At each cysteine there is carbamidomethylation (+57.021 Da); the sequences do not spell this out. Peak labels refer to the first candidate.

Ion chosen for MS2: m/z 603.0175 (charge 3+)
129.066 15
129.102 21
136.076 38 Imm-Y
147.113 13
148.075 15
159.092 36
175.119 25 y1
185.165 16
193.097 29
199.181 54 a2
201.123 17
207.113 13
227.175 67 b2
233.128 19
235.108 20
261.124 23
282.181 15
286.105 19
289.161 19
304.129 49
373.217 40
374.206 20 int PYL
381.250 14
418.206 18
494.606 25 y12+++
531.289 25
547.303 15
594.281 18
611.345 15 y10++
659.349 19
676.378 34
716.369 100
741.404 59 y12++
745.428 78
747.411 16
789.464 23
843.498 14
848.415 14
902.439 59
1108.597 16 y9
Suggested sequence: LLVPYLAESIKLYER (0.90)
Molecular formula: C86H139N19O23 | Calculated monoisotopic mass: 1806.0291 Da | Precursor error: +0.9 ppm | Backbone bonds with an ion: 5 of 14 | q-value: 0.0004 | Precursor neutral mass: 1806.031 Da | Order taken from the database: P4-Y5, A7-E14

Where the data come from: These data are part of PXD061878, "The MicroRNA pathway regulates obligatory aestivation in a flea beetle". Derived from Psylliodes chrysocephalus. Digestion enzyme: trypsin. MS2 spectra: HCD, acquired on Q Exactive.